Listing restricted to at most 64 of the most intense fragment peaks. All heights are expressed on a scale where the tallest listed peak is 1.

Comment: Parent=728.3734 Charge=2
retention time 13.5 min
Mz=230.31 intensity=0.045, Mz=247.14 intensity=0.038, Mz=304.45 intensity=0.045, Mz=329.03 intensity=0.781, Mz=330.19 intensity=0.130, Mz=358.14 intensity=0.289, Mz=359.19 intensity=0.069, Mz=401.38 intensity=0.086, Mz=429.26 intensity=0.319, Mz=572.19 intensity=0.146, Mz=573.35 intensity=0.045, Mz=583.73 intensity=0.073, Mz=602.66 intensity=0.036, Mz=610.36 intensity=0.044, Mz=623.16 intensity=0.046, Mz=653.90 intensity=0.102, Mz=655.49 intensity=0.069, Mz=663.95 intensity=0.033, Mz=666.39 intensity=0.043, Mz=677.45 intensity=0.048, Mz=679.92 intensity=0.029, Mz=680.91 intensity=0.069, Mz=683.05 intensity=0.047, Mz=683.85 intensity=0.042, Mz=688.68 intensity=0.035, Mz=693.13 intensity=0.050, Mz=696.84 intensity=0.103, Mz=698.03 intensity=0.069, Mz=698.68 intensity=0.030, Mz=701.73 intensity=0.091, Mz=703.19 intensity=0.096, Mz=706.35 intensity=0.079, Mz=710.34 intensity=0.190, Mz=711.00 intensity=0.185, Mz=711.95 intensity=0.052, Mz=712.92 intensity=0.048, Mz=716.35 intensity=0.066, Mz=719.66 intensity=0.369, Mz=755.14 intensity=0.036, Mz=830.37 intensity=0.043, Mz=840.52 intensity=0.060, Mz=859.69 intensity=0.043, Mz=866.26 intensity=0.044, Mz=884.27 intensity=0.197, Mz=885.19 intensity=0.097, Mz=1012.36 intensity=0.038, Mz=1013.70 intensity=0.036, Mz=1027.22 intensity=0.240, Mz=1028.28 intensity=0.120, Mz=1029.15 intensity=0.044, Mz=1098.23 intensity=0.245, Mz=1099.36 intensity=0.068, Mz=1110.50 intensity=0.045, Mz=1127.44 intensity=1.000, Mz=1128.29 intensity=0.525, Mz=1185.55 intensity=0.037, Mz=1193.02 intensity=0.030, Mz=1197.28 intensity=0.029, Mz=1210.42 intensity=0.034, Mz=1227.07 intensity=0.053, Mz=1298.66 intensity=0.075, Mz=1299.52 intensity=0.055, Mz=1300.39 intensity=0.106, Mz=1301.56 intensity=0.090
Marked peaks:
mz,ion
1127.44,b(9)+
329.03,y(3)+
1128.29,b(9)+ isotope
719.66,precursor-H2O++
429.26,b(2)+
358.14,b(1)+
1098.23,y(11)+
1027.22,y(10)+
884.27,b(6)+
572.19,y(6)+
1028.28,y(10)+ isotope
885.19,b(6)+ isotope
401.38,a(2)+ or y(8)++
359.19,b(1)+ isotope
1099.36,y(11)+ isotope
683.05,y(7)-H2O+
573.35,y(6)+ isotope
1110.50,b(9)-NH3+
866.26,b(6)-H2O+
1012.36,b(8)+
755.14,b(5)+
First choice: (+229.16)-QAPQTEGADGPR
Estimated probability: 0.99
Mods: a TMT 6/10/11-plex tag on the N-terminus
Elemental formula: C57[13C]4H99N18[15N]O22
Calculated monoisotopic mass: 1454.7317 Da
Precursor error: +0.4 ppm
Backbone bonds with an ion: 6 of 11
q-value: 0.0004
Source protein: KICSTOR complex protein SZT2 (Szt2, A2A9C3)
Protein positions: 1222-1233
Protein's organism: Mus musculus
Precursor neutral mass: 1454.732 Da
Order taken from the database: P3-T5, G7-A8, G10-R12

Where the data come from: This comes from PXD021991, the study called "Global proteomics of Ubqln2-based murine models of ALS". The study covers Homo sapiens and Mus musculus. Sample conditions: material: hippocampus; tmt channels: Ubqln2 knockout and wild type littermates mixed; method: TMT10-plex SPS-MS3, Orbitrap Fusion; fraction: 5. Digested with trypsin. MS2 fragmentation method: CID. Fragment masses are of low resolution, good to about 0.5 m/z.